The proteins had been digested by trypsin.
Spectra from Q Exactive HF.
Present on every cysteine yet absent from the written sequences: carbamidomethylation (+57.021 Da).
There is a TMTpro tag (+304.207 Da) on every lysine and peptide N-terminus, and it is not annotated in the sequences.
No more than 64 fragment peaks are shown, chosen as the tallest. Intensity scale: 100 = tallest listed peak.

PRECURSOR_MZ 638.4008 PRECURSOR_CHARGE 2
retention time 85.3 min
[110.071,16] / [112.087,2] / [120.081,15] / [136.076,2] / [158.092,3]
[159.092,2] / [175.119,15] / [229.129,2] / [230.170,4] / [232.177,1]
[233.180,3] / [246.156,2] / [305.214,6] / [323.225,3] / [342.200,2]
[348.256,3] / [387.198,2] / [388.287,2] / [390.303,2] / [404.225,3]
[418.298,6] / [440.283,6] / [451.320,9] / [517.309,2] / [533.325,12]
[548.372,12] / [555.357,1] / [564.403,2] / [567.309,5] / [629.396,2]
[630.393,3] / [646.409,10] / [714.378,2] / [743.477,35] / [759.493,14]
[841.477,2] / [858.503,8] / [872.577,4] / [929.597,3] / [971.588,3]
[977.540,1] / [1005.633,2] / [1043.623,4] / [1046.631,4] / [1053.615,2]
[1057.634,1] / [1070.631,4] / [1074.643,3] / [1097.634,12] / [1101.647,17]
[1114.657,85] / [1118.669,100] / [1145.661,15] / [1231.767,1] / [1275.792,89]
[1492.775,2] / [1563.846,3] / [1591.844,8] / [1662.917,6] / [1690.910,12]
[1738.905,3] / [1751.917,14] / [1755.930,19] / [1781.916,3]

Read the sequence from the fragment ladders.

With m/z 638.4008 and charge 2+, the precursor has a neutral mass of 1274.787 Da.

y ladder, starting at 19.018 for water plus a proton, read from the C-terminus:
y1 175.119: +156.101 = R
y2 246.156: +71.037 = A
y4 404.225: +158.069 = possibly A + S, or G + T
y5 517.309: +113.084 = L/I
y6 630.393: +113.084 = L/I
y7 743.477: +113.084 = L/I
y8 858.503: +115.026 = D
From the last y ion to the whole peptide (MH+): 417.29 = L/I with the terminal +304.21

The b series goes from the N-terminus, and its starting value is a proton (1.007):
b1 418.298: +417.291 = L/I with the terminal +304.21
b2 533.325: +115.027 = D
b3 646.409: +113.084 = L/I
b4 759.493: +113.084 = L/I
b5 872.577: +113.084 = L/I
b6 929.597: +57.020 = G
Gap between the last b ion and the whole peptide (MH+, less water): 328.19 = an unresolved gap

Between the cleavages of b 929.597 and y 246.156, by the precursor mass: 101.05 = T

Assigned peptide LDILLGTAR, theoretical mass 1274.788 Da. The masses do not tell L from I, so that choice is not read from the ladders.

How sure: confident
Ion assignments: precursor (1275.792), y7 (743.477), y1 (175.119), b4 (759.493), b2 (533.325), b3 (646.409), y8 (858.503), b1 (418.298), whole tag (305.214), b5 (872.577), y6 (630.393), y1-17 (158.092), y4 (404.225), b6 (929.597), a1 (390.303), y5 (517.309), y2-17 (229.129), y2 (246.156), y8-17 (841.477), y4-17 (387.198), precursor-18^2 (629.396), Imm-R-17 (112.087), internal DIL (342.200)